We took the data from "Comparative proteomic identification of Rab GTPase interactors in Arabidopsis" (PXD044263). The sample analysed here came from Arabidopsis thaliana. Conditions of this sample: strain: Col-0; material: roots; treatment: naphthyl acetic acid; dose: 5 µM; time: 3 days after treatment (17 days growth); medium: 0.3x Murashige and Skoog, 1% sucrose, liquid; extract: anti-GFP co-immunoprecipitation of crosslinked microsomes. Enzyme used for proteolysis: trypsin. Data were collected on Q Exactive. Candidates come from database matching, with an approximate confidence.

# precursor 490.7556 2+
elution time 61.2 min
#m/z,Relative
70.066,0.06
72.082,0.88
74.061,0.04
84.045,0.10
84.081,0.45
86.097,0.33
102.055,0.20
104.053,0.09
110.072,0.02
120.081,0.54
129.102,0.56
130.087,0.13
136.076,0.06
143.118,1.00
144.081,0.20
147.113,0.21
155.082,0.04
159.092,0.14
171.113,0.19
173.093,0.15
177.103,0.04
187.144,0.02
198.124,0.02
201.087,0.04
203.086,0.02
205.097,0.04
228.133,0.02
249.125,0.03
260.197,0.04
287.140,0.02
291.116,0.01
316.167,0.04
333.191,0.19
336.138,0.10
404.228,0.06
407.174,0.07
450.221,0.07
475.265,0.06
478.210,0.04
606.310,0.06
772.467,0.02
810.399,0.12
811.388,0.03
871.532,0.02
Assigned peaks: y1 (147.113); y2 (333.191); y3 (404.228); y4 (475.265); y5 (606.310); y7 (810.399); b2 (171.113); b3 (228.133); y1-H2O (129.102); y1-NH3 (130.087); y2-NH3 (316.167); a2 (143.118); internal GF-CO (177.103); internal MA (203.086); internal GF (205.097); internal GFM (336.138); internal GFMA (407.174); imm(V) (72.082); imm(K-NH3) (84.081); imm(M) (104.053); imm(F) (120.081); imm(W) (159.092)
Best match: AVGFMAAWK, probability 99%
Formula: C47H69N11O10S
Precursor error: +1.7 ppm
Share of listed intensity explained: 76%
Bond coverage: 7 of 8
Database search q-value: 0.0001
Observed mass: 979.497 Da
Residues whose order the peaks leave open: A1-V2